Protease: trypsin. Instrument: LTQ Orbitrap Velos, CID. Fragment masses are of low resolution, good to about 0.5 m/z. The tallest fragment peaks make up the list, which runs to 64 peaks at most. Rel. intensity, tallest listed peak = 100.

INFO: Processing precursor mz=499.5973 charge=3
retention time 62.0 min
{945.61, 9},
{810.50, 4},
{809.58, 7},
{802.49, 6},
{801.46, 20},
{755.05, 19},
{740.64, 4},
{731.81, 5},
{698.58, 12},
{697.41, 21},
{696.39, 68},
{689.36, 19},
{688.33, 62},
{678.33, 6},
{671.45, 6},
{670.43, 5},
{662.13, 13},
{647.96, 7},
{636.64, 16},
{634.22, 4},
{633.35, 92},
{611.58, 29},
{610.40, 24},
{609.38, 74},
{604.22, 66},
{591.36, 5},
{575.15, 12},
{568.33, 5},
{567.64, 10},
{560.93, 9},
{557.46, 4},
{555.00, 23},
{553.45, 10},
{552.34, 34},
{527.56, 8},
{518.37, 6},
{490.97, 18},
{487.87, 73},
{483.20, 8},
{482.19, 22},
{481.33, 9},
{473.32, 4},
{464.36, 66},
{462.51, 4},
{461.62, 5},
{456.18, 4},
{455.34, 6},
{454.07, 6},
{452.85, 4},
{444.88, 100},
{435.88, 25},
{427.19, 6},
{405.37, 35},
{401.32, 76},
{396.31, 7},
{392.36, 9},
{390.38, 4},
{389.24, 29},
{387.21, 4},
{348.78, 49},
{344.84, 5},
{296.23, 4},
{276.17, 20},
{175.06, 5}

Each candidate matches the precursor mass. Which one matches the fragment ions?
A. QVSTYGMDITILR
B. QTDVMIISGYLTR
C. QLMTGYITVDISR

Final answer: B, QTDVMIISGYLTR. b and y ions matched in the spectrum: 4 for A, 17 for B and 1 for C.

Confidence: high, 99%
Identified fragments: y1 at 175.06, y2 at 276.17, b6^2 at 344.84, y6^2 at 348.78, y3 at 389.24, y3 M+1 at 390.38, b7-H2O^2 at 392.36, b7^2 at 401.32, y7^2 at 405.37, b4-NH3 at 427.19, b8-H2O^2 at 435.88, b8^2 at 444.88, b9-H2O^2 at 464.36, b9^2 at 473.32, y9^2 at 527.56, y4 at 552.34, y4 M+1 at 553.45, b10^2 at 555.00, b5 at 575.15, y5-H2O at 591.36, y5 at 609.38, y5 M+1 at 610.40, b11^2 at 611.58, b12^2 at 662.13, b6-H2O at 670.43, y6-H2O at 678.33, b6 at 688.33, b6 M+1 at 689.36, y6 at 696.39, y6 M+1 at 697.41, b7 at 801.46, b7 M+1 at 802.49, y7 at 809.58, y7 M+1 at 810.50, b9 at 945.61